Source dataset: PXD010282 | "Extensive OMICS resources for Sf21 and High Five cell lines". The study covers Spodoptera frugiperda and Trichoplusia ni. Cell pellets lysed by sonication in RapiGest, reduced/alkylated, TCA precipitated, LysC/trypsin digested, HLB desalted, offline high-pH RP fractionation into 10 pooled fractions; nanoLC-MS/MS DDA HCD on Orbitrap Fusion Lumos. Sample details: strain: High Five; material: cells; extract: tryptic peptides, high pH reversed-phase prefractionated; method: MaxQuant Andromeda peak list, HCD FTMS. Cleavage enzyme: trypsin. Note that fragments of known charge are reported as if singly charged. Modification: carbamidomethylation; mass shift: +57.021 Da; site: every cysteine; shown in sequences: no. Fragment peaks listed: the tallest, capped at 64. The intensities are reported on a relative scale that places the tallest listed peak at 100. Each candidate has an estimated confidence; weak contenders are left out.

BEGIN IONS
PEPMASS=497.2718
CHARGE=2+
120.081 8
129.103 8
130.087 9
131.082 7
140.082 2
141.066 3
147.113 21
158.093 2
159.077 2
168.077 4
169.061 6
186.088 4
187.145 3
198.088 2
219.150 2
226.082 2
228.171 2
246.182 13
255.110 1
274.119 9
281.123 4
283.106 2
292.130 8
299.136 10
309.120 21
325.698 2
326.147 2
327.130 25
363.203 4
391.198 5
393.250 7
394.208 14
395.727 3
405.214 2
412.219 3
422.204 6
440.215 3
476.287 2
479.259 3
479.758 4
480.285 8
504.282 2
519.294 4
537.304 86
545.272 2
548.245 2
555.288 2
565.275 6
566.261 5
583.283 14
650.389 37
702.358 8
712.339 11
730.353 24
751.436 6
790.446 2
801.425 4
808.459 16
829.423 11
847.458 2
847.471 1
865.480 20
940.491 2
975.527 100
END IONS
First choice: QGGTLGSFVK 0.99
Modifications: none | Monoisotopic mass: 992.5291 Da | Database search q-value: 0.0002 | Species: Trichoplusia ni | Neutral mass: 992.529 Da | Stretches of unproven order: none
Peaks accounted for: imm F 120.081 | y1-H2O 129.103 | y1-NH3 130.087 | internal GT-CO 131.082 | internal GT-H2O 141.066 | y1 147.113 | a2 158.093 | internal GT 159.077 | b2-H2O 168.077 | b2-NH3 169.061 | b2 186.088 | b3-NH3 226.082 | y2-H2O 228.171 | y2 246.182 | internal GSF-H2O 274.119 | internal GSF 292.130 | y6 2+ 325.698 | b4-H2O 326.147 | b4-NH3 327.130 | internal GSFV 391.198 | y3 393.250 | y8-H2O 2+ 395.727 | internal LGSF 405.214 | b5-NH3 440.215 | y4 480.285 | y5-H2O 519.294 | y5 537.304 | b7-H2O 583.283 | y6 650.389 | b8-H2O 730.353 | y7 751.436 | y8-H2O 790.446 | y8 808.459 | b9-H2O 829.423 | y9-H2O 847.471 | y9 865.480